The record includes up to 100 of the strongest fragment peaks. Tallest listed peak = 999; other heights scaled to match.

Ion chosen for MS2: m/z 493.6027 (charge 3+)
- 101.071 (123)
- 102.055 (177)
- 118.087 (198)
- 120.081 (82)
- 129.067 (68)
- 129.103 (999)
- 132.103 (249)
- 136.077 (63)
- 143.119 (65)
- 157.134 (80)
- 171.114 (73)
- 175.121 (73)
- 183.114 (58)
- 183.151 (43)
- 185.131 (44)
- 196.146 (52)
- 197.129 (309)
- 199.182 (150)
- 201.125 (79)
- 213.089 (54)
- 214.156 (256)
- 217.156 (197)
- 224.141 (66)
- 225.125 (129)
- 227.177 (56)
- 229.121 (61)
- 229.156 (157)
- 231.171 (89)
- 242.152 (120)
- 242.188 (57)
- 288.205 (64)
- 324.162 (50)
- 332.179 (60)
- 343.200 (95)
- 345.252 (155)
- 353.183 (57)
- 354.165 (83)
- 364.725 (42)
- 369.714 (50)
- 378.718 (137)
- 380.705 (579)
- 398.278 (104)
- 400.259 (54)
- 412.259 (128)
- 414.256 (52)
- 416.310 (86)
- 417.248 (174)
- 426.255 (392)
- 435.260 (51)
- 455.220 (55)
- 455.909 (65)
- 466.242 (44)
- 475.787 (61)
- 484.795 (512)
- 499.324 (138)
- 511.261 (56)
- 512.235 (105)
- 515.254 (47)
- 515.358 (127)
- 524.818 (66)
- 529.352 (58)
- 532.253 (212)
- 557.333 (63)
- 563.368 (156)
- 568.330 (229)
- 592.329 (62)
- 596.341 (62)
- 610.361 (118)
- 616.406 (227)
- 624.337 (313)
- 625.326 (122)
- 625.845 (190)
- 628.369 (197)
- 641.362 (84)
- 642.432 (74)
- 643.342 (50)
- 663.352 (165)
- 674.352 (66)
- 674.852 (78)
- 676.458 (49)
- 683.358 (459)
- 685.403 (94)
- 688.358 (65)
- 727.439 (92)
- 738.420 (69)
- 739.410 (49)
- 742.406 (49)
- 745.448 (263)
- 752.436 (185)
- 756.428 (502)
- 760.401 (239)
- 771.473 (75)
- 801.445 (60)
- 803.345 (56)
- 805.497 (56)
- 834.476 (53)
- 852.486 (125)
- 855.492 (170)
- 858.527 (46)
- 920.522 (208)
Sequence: LDDSKDELFKLR
Reliability: 99%
Alternative assignments: none close
PTMs: none | Molecular formula: C65H107N17O22 | Error: +5.8 ppm | Matched intensity: 18% | Backbone bonds with an ion: 11 of 11 | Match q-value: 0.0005 | Protein: Large ribosomal subunit protein uL29 (rpmC, A0A1M6G8I7) | Precursor neutral mass: 1477.786 Da | Stretches of unproven order: none
Interpreted peaks: y11 2+ (683.36); y9 2+ (568.33); b9 2+ (532.25); y7 (920.52); y10 2+ (625.85); E immonium (102.06); y4 (563.37); F immonium (120.08); a2 (201.13); y11-NH3 2+ (674.85); y1 (175.12); y11-H2O 2+ (674.35); y8 2+ (524.82); y11 3+ (455.91); y2 (288.21); b2 (229.12); b7 (803.35); y6 (805.50); y5 (676.46)

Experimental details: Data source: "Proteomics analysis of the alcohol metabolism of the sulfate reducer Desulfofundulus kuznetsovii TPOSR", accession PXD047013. This one is from Desulfofundulus sp. TPOSR. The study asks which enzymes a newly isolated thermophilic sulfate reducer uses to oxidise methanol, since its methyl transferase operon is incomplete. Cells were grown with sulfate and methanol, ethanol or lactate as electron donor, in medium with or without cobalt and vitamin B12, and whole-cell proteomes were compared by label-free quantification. Experimental condition: strain: TPOSR (DSM 110707); genome: GCF_011393055.1; material: cells; time: mid-exponential phase. Proteolysis: trypsin. The fragmentation method was HCD, and the measurements were made on Orbitrap Exploris 480.